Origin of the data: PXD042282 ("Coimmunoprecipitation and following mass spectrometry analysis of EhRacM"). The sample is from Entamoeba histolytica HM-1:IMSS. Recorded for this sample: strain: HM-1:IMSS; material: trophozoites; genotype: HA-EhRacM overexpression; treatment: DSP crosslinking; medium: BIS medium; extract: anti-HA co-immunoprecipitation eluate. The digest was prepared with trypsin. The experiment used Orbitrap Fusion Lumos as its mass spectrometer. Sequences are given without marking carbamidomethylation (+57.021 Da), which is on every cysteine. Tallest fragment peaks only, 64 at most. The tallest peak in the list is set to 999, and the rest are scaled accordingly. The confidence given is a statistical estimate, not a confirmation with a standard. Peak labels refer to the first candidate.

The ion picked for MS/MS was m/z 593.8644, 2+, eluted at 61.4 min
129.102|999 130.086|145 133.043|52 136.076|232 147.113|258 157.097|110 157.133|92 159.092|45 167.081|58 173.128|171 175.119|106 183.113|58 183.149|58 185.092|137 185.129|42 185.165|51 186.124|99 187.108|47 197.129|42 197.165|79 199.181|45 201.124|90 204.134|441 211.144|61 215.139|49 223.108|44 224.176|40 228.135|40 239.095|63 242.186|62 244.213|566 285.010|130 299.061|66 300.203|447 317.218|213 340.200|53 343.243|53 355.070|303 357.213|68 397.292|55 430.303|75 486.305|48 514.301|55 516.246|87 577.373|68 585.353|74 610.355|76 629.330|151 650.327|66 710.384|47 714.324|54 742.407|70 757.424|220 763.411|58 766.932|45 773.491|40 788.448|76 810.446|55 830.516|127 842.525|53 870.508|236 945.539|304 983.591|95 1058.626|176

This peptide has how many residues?
The peptide is 11 residues long.

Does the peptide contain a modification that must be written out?
Yes, it bears deamidation on N3.

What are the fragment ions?
129.102 -> y1-18, 130.086 -> y1-17, 147.113 -> y1, 186.124 -> y2-18, 187.108 -> y2-17, 204.134 -> y2, 224.176 -> b2-18, 242.186 -> b2, 317.218 -> y3, 357.213 -> b3, 430.303 -> y4, 577.373 -> y5, 585.353 -> precursor-17(2+), 610.355 -> b6, 757.424 -> b7, 773.491 -> y7, 830.516 -> y8, 870.508 -> b8, 945.539 -> y9, 983.591 -> b9, 1058.626 -> y10

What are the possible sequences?
KLN[Deamidated]GPVFIIGK (0.99)

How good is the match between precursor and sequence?
Calc. m/z 593.8633, error +1.8 ppm.